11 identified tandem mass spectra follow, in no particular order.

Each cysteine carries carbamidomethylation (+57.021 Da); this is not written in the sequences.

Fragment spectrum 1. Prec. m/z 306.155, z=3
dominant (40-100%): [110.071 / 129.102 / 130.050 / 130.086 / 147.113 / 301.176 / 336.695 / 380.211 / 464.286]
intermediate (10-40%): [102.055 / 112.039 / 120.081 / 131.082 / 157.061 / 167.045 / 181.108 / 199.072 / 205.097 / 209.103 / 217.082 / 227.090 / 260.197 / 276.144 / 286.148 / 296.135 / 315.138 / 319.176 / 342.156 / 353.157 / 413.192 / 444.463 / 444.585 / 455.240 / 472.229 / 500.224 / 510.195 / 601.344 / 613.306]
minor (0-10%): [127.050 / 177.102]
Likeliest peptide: (+42.01)-DSAHGFLK
Confidence: very high, 99%
Fragment annotation:
- y1+, 147.113
- y2+, 260.197
- y4+, 464.286
- y5+, 601.344
- y5++, 301.176
- y6++, 336.695
- y7++, 380.211
- b4++, 227.090
- b5+, 510.195
- y1-H2O+, 129.102
- y1-NH3+, 130.086
- a1+, 130.050
- a2+, 217.082
- int GF-CO, 177.102
- int AH-CO, 181.108
- int GF, 205.097
- int AH, 209.103
- int SAH, 296.135
- int HGF, 342.156
- int SAHG, 353.157
- int AHGF, 413.192
- int HGFL, 455.240
- imm(H), 110.071
- imm(F), 120.081

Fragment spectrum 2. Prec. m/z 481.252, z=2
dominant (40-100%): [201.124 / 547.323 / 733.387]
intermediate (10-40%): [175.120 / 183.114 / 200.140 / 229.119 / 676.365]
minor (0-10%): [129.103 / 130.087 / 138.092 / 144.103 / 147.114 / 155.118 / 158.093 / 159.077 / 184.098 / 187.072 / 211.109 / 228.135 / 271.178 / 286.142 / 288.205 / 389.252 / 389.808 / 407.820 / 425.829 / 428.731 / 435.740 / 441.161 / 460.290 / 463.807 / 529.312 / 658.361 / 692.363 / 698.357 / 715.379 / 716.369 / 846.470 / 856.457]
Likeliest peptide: N(+0.98)LGESATLR
Confidence: very high, 99%
Fragment annotation:
- y1+, 175.120
- y2+, 288.205
- y3+, 389.252
- y4+, 460.290
- y5+, 547.323
- y6+, 676.365
- y7+, 733.387
- y8+, 846.470
- b2+, 229.119
- b3+, 286.142
- y1-NH3+, 158.093
- y2-NH3+, 271.178
- y5-H2O+, 529.312
- y6-H2O+, 658.361
- y7-H2O+, 715.379
- b2-H2O+, 211.109
- a2+, 201.124
- int SA, 159.077
- int GE, 187.072

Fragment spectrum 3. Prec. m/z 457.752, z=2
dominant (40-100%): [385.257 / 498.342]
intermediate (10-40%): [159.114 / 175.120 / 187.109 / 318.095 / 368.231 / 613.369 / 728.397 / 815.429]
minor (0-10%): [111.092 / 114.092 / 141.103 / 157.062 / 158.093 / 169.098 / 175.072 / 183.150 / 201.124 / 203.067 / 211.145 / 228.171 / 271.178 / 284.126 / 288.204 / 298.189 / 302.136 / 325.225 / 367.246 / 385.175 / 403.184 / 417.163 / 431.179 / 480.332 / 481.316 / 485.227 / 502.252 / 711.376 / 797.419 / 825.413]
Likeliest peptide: VSDDIPIR
Confidence: very high, 99%
Fragment annotation:
- y1+, 175.120
- y2+, 288.204
- y3+, 385.257
- y4+, 498.342
- y5+, 613.369
- y6+, 728.397
- y7+, 815.429
- b2+, 187.109
- b3+, 302.136
- b4+, 417.163
- y1-NH3+, 158.093
- y2-NH3+, 271.178
- y3-H2O+, 367.246
- y3-NH3+, 368.231
- y4-H2O+, 480.332
- y4-NH3+, 481.316
- y6-NH3+, 711.376
- y7-H2O+, 797.419
- b2-H2O+, 169.098
- b3-H2O+, 284.126
- a2+, 159.114
- int SD-CO, 175.072
- int IP-CO, 183.150
- int SD, 203.067
- int IP, 211.145
- int SDD, 318.095
- int SDDI, 431.179

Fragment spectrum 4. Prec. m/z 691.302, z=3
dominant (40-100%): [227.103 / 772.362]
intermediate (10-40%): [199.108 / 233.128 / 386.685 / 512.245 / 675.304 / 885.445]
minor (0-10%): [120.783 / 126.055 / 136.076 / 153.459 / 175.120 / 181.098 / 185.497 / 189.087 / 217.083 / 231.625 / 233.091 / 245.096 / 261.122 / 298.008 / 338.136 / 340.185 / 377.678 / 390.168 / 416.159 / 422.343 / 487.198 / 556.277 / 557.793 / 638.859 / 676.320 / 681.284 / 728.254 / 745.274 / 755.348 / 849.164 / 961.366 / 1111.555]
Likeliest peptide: SEPM(+15.99)GNAEEPEIPYSYSR
Confidence: high, 90%
Fragment annotation:
- y1+, 175.120
- y4+, 512.245
- y5+, 675.304
- y6+, 772.362
- y6++, 386.685
- y7+, 885.445
- y9+, 1111.555
- y9++, 556.277
- b2+, 217.083
- b9+, 961.366
- y6-NH3+, 755.348
- y6-H2O++, 377.678
- y11-H2O++, 676.320
- a2+, 189.087
- int EP-CO, 199.108
- int EP, 227.103
- int PY-CO, 233.128
- int PM(+15.99), 245.096
- int PY, 261.122
- int SYS, 338.136
- int PEI, 340.185
- int PM(+15.99)GN, 416.159
- int PM(+15.99)GNA, 487.198
- imm(Y), 136.076

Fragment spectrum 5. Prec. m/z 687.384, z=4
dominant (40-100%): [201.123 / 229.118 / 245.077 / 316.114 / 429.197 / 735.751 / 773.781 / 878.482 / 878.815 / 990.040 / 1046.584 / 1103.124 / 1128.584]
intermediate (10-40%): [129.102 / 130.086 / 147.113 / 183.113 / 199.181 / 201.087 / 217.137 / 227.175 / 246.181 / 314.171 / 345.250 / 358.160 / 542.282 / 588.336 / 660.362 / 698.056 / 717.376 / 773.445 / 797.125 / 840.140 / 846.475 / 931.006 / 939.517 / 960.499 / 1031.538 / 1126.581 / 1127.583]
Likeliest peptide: IDEAILITWTKRFKASGVEGADVVK
Confidence: very high, 99%
Fragment annotation:
- y1+, 147.113
- y2+, 246.181
- y3+, 345.250
- y6+, 588.336
- y7+, 717.376
- y10+, 960.499
- y11+, 1031.538
- y16++, 846.475
- y17++, 939.517
- y18++, 990.040
- y18+++, 660.362
- y19++, 1046.584
- y19+++, 698.056
- y20++, 1103.124
- y20+++, 735.751
- y21+++, 773.445
- y22+++, 797.125
- y23+++, 840.140
- y24+++, 878.482
- b2+, 229.118
- b3+, 358.160
- b4+, 429.197
- b5+, 542.282
- y1-H2O+, 129.102
- y1-NH3+, 130.086
- y17-NH3++, 931.006
- a2+, 201.123
- int IL-CO, 199.181
- int EA, 201.087
- int IL, 227.175
- int DE, 245.077
- int EAI, 314.171
- int DEA, 316.114
- y21+++ iso1, 773.781
- y24+++ iso1, 878.815

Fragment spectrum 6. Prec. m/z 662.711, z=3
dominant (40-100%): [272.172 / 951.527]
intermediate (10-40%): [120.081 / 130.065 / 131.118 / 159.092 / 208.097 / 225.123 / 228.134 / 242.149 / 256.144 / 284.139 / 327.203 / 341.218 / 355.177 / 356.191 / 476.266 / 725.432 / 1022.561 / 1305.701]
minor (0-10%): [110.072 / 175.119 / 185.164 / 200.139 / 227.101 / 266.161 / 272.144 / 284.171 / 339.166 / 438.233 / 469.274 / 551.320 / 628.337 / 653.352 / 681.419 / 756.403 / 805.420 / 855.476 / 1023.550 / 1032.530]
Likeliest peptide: LQNLVIPWAPENLTLHK
Confidence: very high, 99%
Fragment annotation:
- y2+, 284.171
- y6+, 725.432
- y8+, 951.527
- y8++, 476.266
- y9+, 1022.561
- y11+, 1305.701
- y11++, 653.352
- b2+, 242.149
- b3+, 356.191
- b4+, 469.274
- b6+, 681.419
- y2-H2O+, 266.161
- b2-NH3+, 225.123
- b3-NH3+, 339.166
- b5-NH3+, 551.320
- int NLV, 327.203
- int PWA, 355.177
- imm(H), 110.072
- imm(W), 159.092

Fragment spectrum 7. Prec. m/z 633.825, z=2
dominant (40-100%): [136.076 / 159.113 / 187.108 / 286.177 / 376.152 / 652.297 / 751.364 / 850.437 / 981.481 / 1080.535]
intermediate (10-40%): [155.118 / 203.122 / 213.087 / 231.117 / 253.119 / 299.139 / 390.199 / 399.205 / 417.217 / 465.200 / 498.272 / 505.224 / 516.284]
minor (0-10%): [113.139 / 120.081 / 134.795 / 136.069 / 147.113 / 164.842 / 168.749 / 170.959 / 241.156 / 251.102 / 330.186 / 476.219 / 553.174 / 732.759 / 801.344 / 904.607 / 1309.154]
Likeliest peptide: SVVMVVFDNEK
Confidence: very high, 99%
Fragment annotation:
- y1+, 147.113
- y3+, 390.199
- y4+, 505.224
- y5+, 652.297
- y6+, 751.364
- y7+, 850.437
- y8+, 981.481
- y9+, 1080.535
- b2+, 187.108
- b3+, 286.177
- b4+, 417.217
- b5+, 516.284
- b4-H2O+, 399.205
- b5-H2O+, 498.272
- a2+, 159.113
- int VM-CO, 203.122
- int VM, 231.117
- int VVM, 330.186
- imm(F), 120.081

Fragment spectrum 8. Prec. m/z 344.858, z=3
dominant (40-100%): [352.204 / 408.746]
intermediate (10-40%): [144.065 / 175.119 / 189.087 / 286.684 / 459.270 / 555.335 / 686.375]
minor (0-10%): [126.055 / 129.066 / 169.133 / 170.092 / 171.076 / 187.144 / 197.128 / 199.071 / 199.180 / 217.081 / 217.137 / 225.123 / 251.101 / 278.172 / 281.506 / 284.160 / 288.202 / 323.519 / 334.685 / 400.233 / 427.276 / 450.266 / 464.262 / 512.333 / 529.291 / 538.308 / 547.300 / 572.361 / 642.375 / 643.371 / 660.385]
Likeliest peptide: DTLMQRLR
Confidence: very high, 99%
Fragment annotation:
- y1+, 175.119
- y2+, 288.202
- y4+, 572.361
- y4++, 286.684
- y5++, 352.204
- y6++, 408.746
- y7++, 459.270
- b2+, 217.081
- y3-NH3+, 427.276
- y4-NH3+, 555.335
- y4-NH3++, 278.172
- y5-NH3+, 686.375
- y6-NH3++, 400.233
- y7-H2O++, 450.266
- b2-H2O+, 199.071
- a2+, 189.087
- int LMQR, 529.291

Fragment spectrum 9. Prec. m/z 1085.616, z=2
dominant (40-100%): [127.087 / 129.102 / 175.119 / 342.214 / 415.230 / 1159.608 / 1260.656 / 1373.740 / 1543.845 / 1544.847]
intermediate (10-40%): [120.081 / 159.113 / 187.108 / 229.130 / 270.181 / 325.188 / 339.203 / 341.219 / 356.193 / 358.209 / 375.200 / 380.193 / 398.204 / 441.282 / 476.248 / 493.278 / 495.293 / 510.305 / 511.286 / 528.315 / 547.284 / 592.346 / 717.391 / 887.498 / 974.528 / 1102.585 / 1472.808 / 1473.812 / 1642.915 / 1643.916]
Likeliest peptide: (+43.01)-SVKGLVAVITGGASGLGLATAER
Confidence: high, 95%
Alternatives: SVK(+43.01)GLVAVITGGASGLGLATAER (very low, 5%)
Too few site-determining ions to place the modification firmly.
Fragment annotation for the leading candidate:
- y1+, 175.119
- y3+, 375.200
- y4+, 476.248
- y5+, 547.284
- y7+, 717.391
- y9+, 887.498
- y10+, 974.528
- y12+, 1102.585
- y13+, 1159.608
- y14+, 1260.656
- y15+, 1373.740
- y16+, 1472.808
- y17+, 1543.845
- y18+, 1642.915
- b3+, 358.209
- b4+, 415.230
- b5+, 528.315
- b4-NH3+, 398.204
- b5-H2O+, 510.305
- b5-NH3+, 511.286
- int GLV, 270.181
- int GLVA, 341.219
- y16+ iso1, 1473.812
- y17+ iso1, 1544.847
- y18+ iso1, 1643.916

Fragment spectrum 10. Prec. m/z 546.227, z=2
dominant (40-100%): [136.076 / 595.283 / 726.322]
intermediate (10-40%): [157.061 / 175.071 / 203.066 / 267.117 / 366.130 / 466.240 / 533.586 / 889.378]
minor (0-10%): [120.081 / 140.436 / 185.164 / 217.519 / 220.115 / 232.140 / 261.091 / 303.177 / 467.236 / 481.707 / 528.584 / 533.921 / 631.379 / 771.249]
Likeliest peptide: SDYMEYAGR
Confidence: very high, 99%
Fragment annotation:
- y2+, 232.140
- y3+, 303.177
- y4+, 466.240
- y5+, 595.283
- y6+, 726.322
- y7+, 889.378
- b2+, 203.066
- b3+, 366.130
- a2+, 175.071
- int ME, 261.091
- imm(Y), 136.076

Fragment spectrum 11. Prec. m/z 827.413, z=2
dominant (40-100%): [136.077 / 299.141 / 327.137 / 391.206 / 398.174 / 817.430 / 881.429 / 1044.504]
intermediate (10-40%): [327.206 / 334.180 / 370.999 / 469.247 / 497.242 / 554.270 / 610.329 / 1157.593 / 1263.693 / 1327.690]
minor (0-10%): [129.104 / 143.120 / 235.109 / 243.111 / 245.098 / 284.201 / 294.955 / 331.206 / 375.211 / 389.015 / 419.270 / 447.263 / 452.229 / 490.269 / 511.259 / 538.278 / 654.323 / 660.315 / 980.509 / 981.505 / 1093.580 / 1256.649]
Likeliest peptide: YYAVLYPMVYPM(+15.99)K
Confidence: very high, 98%
Fragment annotation:
- y3+, 391.206
- y4+, 554.270
- y7+, 881.429
- y8+, 1044.504
- y9+, 1157.593
- y10+, 1256.649
- y11+, 1327.690
- b2+, 327.137
- b3+, 398.174
- b4+, 497.242
- b5+, 610.329
- y1-H2O+, 129.104
- y3-CH4SO+, 327.206
- y4-CH4SO+, 490.269
- y7-CH4SO+, 817.430
- y9-CH4SO+, 1093.580
- y11-CH4SO+, 1263.693
- a2+, 299.141
- a4+, 469.247
- int YA, 235.109
- int PM(+15.99), 245.098
- int AVL, 284.201
- int YAV, 334.180
- int YAVL, 447.263
- imm(Y), 136.077

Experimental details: Sample: Homo sapiens. The digesting enzyme was trypsin. The fragments were produced by HCD.